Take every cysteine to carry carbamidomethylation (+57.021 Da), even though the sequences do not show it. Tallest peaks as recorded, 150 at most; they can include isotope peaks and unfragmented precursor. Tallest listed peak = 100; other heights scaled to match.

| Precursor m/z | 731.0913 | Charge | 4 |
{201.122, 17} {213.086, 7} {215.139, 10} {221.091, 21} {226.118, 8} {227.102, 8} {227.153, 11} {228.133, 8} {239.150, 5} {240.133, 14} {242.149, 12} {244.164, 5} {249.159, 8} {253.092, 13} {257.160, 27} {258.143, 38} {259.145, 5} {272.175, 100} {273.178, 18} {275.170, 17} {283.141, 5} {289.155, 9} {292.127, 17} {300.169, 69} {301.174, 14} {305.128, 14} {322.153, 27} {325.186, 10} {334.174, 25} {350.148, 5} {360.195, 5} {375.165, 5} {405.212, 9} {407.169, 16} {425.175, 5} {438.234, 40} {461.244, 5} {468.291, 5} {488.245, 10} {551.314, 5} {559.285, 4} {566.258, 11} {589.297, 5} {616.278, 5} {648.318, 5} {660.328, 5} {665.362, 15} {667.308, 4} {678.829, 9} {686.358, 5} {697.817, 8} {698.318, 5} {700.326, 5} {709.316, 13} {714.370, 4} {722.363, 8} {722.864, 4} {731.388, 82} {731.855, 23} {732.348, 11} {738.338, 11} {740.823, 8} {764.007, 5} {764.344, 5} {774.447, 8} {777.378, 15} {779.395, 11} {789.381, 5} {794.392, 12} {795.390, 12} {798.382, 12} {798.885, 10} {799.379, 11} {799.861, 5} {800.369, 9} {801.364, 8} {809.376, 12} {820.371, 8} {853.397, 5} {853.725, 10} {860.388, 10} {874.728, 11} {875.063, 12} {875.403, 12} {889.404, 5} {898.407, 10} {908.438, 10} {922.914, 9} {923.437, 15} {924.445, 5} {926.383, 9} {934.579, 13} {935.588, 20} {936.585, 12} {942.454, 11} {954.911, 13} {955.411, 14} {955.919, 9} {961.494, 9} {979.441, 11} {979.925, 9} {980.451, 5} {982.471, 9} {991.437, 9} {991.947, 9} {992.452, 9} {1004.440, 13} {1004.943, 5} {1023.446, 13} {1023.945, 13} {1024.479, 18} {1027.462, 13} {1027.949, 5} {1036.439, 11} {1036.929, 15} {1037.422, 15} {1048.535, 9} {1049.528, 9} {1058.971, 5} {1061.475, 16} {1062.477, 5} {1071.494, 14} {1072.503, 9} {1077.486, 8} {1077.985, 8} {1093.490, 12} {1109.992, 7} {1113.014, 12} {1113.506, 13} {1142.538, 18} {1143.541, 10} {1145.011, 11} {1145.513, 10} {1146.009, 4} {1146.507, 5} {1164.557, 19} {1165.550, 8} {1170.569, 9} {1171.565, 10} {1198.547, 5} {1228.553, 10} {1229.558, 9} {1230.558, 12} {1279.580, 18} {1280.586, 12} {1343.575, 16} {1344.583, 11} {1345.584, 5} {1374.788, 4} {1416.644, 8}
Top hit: IWYGIATAHDLEAHDGM[+15.9949]TEENLYQK - 0.99
Elemental formula: C129H189N33O43S
Intensity explained: 43%
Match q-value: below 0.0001
Protein match: Photosystem I P700 chlorophyll a apoprotein A2 (psaB, A0T0M7)
Location: 21-45
Observed mass: 2920.336 Da
Order not fixed by the main ion series: I1-W2, G4-I5, A6-T7, D10-A13, G16-M17, Q24-K25
Matched peaks: 272.175 [a2], 300.169 [b2], 438.234 [y3], 258.143 [y2-NH3], 257.160 [y2-H2O], 334.174 [internal YGI], 1164.557 [y10-CH4SO], 1024.479 [y8], 273.178 [a2 M+1], 1279.580 [y11-CH4SO], 275.170 [y2], 1343.575 [y11], 407.169 [internal WYG], 777.378 [y6-NH3], 665.362 [y5], 923.437 [y7], 955.411 [y16++ M+1], 301.174 [b2 M+1], 954.911 [y16++], 1023.945 [y17++ M+1], 1023.446 [y17++], 1230.558 [y10 M+2], 1280.586 [y11-CH4SO M+1], 875.403 [y23+++ M+2], 795.390 [y6 M+1], 794.392 [y6], 242.149 [internal GIA], 875.063 [y23+++ M+1], 1145.011 [y20++], 874.728 [y23+++], 1344.583 [y11 M+1], 1145.513 [y20++ M+1], 1228.553 [y10], 1229.558 [y10 M+1], 922.914 [y16-CH4SO++], 405.212 [internal LYQ], 955.919 [y16++ M+2], 1165.550 [y10-CH4SO M+1], 820.371 [y22+++], 740.823 [y12++], 551.314 [y4], 1058.971 [y18++], 686.358 [b6-H2O], 1345.584 [y11 M+2], 924.445 [y7 M+1], 1146.507 [y20++ M+3], 259.145 [y2-NH3 M+1], 425.175 [internal TAHD], 1146.009 [y20++ M+2]

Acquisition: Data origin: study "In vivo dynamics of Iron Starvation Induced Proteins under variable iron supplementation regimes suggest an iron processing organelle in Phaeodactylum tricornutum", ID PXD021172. Sample species: Phaeodactylum tricornutum. Sample details: material: cells. Peptides were produced with trypsin as the protease. The spectra were recorded on Q Exactive Plus.